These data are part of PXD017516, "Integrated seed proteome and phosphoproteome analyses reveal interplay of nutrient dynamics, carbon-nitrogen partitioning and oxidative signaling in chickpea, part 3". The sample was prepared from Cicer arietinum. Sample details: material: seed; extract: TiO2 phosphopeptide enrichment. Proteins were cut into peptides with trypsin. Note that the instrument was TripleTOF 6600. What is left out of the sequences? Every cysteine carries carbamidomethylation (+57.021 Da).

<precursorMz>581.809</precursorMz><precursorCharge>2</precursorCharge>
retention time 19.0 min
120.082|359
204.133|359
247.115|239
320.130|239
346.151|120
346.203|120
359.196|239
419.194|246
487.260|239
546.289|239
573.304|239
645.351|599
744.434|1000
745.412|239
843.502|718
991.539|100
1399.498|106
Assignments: 204.13 -> y2, 320.13 -> b3, 419.19 -> b4, 487.26 -> y9-NH3++, 546.29 -> y5, 573.30 -> precursor-NH3++, 645.35 -> y6, 744.43 -> y7, 843.50 -> y8
Proposed sequence: ATM(+15.99)VVVVNEGK
Match confidence: confident, 99%
Modified residues: oxidation on M3
Monoisotopic mass: 1161.6064 Da
Backbone bonds with an ion: 5 of 10
Organism: Cicer arietinum
Order not shown by the fragments: A1-M3, V7-E9, G10-K11